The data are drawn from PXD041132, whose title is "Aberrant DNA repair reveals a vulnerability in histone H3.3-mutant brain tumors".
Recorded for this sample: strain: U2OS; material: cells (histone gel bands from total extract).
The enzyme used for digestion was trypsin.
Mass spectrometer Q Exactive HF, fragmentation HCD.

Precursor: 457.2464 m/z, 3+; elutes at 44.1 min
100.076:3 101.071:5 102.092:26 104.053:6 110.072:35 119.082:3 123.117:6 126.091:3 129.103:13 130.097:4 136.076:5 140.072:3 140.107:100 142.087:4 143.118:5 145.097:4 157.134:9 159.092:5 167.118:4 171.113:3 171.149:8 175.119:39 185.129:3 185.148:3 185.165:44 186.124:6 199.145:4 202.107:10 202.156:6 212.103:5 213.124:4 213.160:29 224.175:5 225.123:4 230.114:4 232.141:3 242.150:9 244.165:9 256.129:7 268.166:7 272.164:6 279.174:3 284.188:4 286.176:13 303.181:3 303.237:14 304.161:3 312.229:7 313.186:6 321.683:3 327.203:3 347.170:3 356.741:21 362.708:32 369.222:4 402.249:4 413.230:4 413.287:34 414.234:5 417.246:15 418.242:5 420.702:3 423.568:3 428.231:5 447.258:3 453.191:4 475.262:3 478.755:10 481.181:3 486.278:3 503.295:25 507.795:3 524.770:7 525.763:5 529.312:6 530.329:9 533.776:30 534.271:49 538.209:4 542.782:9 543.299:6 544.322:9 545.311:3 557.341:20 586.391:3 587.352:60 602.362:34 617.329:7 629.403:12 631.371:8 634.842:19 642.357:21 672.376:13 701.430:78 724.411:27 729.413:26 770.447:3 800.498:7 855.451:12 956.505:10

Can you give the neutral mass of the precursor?
The m/z less the proton mass (1.00728), all multiplied by 3, is 1368.717 Da.

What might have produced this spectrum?
1. TK[Propionyl]QTMHGILER (90%)

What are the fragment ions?
101.071 is immonium Q; 104.053 is immonium M; 110.072 is immonium H; 175.119 is y1; 268.166 is b2-18; 286.176 is b2; 304.161 is y2; 362.708 is y6^2+; 414.234 is b3; 417.246 is y3; 420.702 is b7^2+; 428.231 is y7^2+; 478.755 is y8^2+; 530.329 is y4; 533.776 is y9-18^2+; 534.271 is y9-17^2+; 542.782 is y9^2+; 587.352 is y5; 634.842 is y10^2+; 724.411 is y6; 855.451 is y7; 956.505 is y8

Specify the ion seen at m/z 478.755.
The peak at m/z 478.755 is assigned to y8^2+, which represents the last 8 residues (TMHGILER), charge 2+.